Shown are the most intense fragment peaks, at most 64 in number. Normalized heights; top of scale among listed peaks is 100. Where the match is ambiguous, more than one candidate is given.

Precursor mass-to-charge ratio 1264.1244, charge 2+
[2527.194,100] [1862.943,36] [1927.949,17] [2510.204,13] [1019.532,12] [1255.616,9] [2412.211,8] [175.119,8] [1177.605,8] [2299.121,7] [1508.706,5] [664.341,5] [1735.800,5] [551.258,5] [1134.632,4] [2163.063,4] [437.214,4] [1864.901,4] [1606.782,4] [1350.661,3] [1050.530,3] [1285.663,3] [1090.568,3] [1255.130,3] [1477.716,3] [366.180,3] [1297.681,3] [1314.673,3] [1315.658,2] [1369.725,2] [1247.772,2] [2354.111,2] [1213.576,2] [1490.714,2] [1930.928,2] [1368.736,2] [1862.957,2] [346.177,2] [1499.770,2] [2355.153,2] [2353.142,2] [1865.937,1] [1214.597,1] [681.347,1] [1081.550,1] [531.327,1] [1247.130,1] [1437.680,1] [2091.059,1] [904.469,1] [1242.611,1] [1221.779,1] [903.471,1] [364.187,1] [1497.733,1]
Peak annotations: 175.119: y1, 366.180: b3, 437.214: b4, 551.258: b5, 664.341: b6, 681.347: y5, 903.471: b8-18, 904.469: b8-17, 1019.532: y9, 1050.530: b9, 1081.550: y19^2, 1090.568: y10, 1177.605: y11, 1213.576: b10, 1255.130: precursor-18^2, 1255.616: precursor-17^2, 1314.673: y12, 1350.661: b11, 1437.680: b12, 1477.716: y13, 1490.714: b13-18, 1508.706: b13, 1606.782: y14, 1735.800: y15, 2091.059: b19, 2299.121: y20, 2353.142: b21, 2412.211: y21
First choice: DLHANIKEEYHSAPGLAMLFDR - almost certain
Modifications: none | Theoretical neutral mass: 2526.2325 Da | Cleavages seen: 16 of 21 | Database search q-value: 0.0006 | Protein match: EF-hand domain-containing protein (NEMVEDRAFT_v1g247152, A7SSK5) | Residues: 4-25 | Residues whose order the peaks leave open: P14-A17, M18-L19, F20-D21

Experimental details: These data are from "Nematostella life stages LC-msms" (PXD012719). Sample origin: Nematostella vectensis. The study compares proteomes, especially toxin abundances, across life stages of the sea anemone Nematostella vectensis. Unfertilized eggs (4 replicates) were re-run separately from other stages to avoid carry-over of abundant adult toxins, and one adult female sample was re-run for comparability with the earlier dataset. Protease: trypsin. The instrument in this experiment was Q Exactive. Multiply charged fragments may be listed at their singly charged m/z, since the data were charge-deconvoluted.